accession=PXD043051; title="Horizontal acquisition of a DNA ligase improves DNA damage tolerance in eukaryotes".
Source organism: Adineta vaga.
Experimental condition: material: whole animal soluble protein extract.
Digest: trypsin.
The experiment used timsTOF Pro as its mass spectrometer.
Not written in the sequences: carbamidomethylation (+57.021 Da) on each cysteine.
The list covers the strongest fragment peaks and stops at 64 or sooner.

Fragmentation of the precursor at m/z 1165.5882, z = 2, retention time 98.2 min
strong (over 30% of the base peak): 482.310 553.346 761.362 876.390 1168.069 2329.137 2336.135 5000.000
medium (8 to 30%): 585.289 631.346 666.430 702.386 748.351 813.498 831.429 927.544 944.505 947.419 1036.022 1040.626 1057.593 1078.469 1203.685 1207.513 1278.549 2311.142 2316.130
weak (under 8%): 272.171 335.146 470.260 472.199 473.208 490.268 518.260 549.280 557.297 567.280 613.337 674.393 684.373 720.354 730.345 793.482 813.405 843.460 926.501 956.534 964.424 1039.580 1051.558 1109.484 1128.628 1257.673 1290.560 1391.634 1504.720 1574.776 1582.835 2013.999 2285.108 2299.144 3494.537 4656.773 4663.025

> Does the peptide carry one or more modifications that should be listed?
No.

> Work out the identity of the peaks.
m/z 272.171: y2+ +PR
m/z 482.310: y4+ +PI
m/z 553.346: y5+ +A
m/z 666.430: y6+ +I
m/z 813.498: y7+ +F
m/z 927.544: y8+ +N
m/z 1040.626: y9+ +L
m/z 1203.685: y10+ +Y
m/z 1582.835: y13+ +ESY
m/z 472.199: b5+
m/z 585.289: b6+ +L
m/z 748.351: b7+ +Y
m/z 964.424: b9+ +ES
m/z 1290.560: b11+ +YY
m/z 2013.999: y17-NH3+
m/z 567.280: b6-H2O+
m/z 730.345: b7-H2O+
m/z 1109.484: b10-H2O+
m/z 557.297: a6+
m/z 720.354: a7+

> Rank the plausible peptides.
DLADGLYESYYLNFIAPIPR (0.99)